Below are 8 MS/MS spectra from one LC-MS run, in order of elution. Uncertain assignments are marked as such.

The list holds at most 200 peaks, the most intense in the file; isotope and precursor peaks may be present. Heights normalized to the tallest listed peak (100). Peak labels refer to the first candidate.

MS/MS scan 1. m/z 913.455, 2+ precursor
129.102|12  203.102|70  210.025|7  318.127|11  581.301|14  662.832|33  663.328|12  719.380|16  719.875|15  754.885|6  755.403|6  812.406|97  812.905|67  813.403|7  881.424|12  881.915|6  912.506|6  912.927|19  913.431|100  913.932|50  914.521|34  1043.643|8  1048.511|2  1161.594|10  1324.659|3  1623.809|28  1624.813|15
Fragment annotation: y2 at 203.102 | y3 at 318.127 | b10 at 1048.511 | b11 at 1161.594 | b11^2+ at 581.301 | b12 at 1324.659 | b12^2+ at 662.832 | b13^2+ at 719.380 | b14^2+ at 754.885 | b15 at 1623.809 | b15^2+ at 812.406 | b15^2+ iso1 at 812.905 | b15^2+ iso2 at 813.403 | b15 iso1 at 1624.813
Likeliest peptide: KLASSETHGHIYLADPS (probable, 90%)
Bonds covered: 6 of 16
Order taken from the database: K1-H10, P16-S17

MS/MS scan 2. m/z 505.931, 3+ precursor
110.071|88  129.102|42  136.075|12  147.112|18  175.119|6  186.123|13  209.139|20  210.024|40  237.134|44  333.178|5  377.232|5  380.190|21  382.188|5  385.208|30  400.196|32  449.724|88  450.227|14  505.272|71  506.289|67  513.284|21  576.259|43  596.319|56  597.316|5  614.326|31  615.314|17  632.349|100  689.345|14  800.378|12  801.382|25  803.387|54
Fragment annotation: y1 at 147.112 | y3 at 333.178 | y5 at 576.259 | y6 at 689.345 | y7 at 803.387 | b2 at 237.134 | b3 at 400.196 | b4 at 513.284 | b5 at 614.326 | y1-18 at 129.102 | b3-18 at 382.188 | b5-18 at 596.319 | a2 at 209.139 | immonium H at 110.071 | immonium Y at 136.075
Likeliest peptide: HVYITVNINEGEK (confident, 99%)
Bonds covered: 9 of 12
Order taken from the database: H1-V2, N9-E10, G11-E12

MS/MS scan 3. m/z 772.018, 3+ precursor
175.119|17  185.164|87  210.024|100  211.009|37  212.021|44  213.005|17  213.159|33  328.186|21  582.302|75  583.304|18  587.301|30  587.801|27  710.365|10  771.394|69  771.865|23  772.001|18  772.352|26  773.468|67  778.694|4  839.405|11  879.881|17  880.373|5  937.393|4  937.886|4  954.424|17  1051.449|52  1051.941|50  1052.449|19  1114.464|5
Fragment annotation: y1 at 175.119 | y4 at 582.302 | y5 at 710.365 | y6 at 839.405 | y7 at 954.424 | y8 at 1114.464 | y13^2+ at 879.881 | y14^2+ at 937.393 | y16^2+ at 1051.449 | b2 at 213.159 | b3 at 328.186 | a2 at 185.164 | y4 iso1 at 583.304 | y14^2+ iso1 at 937.886
Likeliest peptide: LVDIDHKESYC[+57.0215]DEQPFYR (confident, 99%)
Bonds covered: 10 of 17
Order taken from the database: L1-V2, H6-Y10, P15-Y17

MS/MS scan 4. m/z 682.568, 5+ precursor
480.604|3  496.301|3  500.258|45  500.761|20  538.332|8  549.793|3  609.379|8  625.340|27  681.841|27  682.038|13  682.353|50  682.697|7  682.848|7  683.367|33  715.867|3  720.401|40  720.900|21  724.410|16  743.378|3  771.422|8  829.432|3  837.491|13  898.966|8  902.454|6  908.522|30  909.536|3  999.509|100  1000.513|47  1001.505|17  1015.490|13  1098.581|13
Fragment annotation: y4 at 496.301 | y5 at 625.340 | y6 at 724.410 | y7 at 837.491 | y8 at 908.522 | y13^2+ at 720.401 | y13^3+ at 480.604 | b6 at 538.332 | b7 at 609.379 | y13^2+ iso1 at 720.900
Likeliest peptide: KAGPALAAGC[+57.0215]TM[+15.9949]VLKPASQTPYSALALVELAHR (probable, 90%)
Bonds covered: 8 of 32
Order taken from the database: K1-L6, A8-T20, P21-L25, L30-R33

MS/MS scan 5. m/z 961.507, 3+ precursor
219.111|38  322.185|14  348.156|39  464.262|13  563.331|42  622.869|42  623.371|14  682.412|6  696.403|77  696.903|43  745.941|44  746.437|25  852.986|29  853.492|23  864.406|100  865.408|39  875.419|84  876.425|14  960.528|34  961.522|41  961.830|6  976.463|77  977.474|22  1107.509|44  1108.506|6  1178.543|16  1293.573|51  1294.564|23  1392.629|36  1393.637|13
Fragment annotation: y9 at 875.419 | y10 at 976.463 | y11 at 1107.509 | y12 at 1178.543 | y13 at 1293.573 | y14 at 1392.629 | b3 at 322.185 | b5 at 464.262 | b6 at 563.331 | b12^2+ at 622.869 | b13^2+ at 696.403 | b14^2+ at 745.941 | b16^2+ at 852.986 | b12^2+ iso1 at 623.371 | b13^2+ iso1 at 696.903 | b14^2+ iso1 at 746.437 | b16^2+ iso1 at 853.492 | y9 iso1 at 876.425 | y10 iso1 at 977.474 | y11 iso1 at 1108.506 | y14 iso1 at 1393.637
Likeliest peptide: ALHAAVKPIETLFVVDAMTGQDAANTAK (probable, 90%)
Bonds covered: 11 of 27
Order taken from the database: A1-H3, K7-L12, G20-K28

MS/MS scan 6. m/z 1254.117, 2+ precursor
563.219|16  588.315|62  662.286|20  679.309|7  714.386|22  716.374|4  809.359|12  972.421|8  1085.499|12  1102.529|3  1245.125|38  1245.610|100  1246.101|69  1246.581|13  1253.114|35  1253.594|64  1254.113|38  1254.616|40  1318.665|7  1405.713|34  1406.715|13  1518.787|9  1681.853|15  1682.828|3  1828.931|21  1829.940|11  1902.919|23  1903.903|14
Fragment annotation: y5 at 588.315 | y6 at 716.374 | y12 at 1318.665 | y13 at 1405.713 | y14 at 1518.787 | y15 at 1681.853 | y16 at 1828.931 | b7 at 679.309 | b10 at 1102.529 | b12 at 1246.581 | b6-17 at 563.219 | b7-17 at 662.286 | b8-17 at 809.359 | b9-17 at 972.421 | b10-17 at 1085.499 | b18-17 at 1902.919 | precursor-18^2+ at 1245.125 | precursor-17^2+ at 1245.610 | precursor^2+ at 1254.113 | precursor-17^2+ iso1 at 1246.101 | precursor^2+ iso1 at 1254.616 | y13 iso1 at 1406.715 | y16 iso1 at 1829.940
Likeliest peptide: QGGAHEVFYISGGFLEVQPNMVK (probable, 90%)
Bonds covered: 8 of 22
Order taken from the database: Q1-V7, G13-V17, P19-K23

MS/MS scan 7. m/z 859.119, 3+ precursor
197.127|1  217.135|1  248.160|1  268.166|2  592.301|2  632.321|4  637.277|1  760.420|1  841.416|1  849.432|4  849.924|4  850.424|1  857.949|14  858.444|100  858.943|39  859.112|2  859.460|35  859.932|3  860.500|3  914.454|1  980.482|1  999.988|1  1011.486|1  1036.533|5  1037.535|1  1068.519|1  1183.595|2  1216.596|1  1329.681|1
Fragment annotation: y2 at 248.160 | y6 at 632.321 | y7 at 760.420 | y9 at 1036.533 | y10 at 1183.595 | y10^2+ at 592.301 | b2-18 at 197.127 | b3-18 at 268.166 | precursor^3+ at 859.112 | y9 iso1 at 1037.535
Likeliest peptide: ITAAFGFKADTLGVFFEKPGTETK (possible, 60%)

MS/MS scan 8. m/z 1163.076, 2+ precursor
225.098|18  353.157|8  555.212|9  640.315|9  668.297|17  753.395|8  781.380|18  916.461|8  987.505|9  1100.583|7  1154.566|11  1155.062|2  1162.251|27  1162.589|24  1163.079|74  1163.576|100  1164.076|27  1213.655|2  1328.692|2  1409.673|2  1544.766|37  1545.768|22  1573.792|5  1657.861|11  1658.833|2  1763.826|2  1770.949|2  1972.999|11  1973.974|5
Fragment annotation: y5 at 640.315 | y6 at 753.395 | y7 at 916.461 | y8 at 987.505 | y9 at 1100.583 | y10 at 1213.655 | y11 at 1328.692 | y13 at 1544.766 | y14 at 1657.861 | y15 at 1770.949 | y17 at 1972.999 | b2 at 225.098 | b3 at 353.157 | b5 at 555.212 | b6 at 668.297 | b7 at 781.380 | b13 at 1409.673 | precursor-17^2+ at 1154.566 | precursor^2+ at 1163.079 | precursor-17^2+ iso1 at 1155.062 | precursor^2+ iso1 at 1163.576 | precursor^2+ iso2 at 1164.076 | y13 iso1 at 1545.768
Likeliest peptide: SHQSDLISEDILAYLAQHER (confident, 99%)
Bonds covered: 12 of 19
Order taken from the database: S1-H2, S4-D5, S8-E9, A16-R20

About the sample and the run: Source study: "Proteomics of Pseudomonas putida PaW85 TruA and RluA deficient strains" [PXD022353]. Sample origin: Pseudomonas putida KT2440. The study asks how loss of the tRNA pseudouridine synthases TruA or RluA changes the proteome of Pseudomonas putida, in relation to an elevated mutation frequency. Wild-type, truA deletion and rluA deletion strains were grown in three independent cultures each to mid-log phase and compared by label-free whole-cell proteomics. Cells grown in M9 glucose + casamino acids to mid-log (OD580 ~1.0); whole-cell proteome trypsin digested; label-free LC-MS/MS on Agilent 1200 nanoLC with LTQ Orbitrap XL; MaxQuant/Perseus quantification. Peptides were generated by digestion with trypsin. Data were collected on LTQ Orbitrap XL.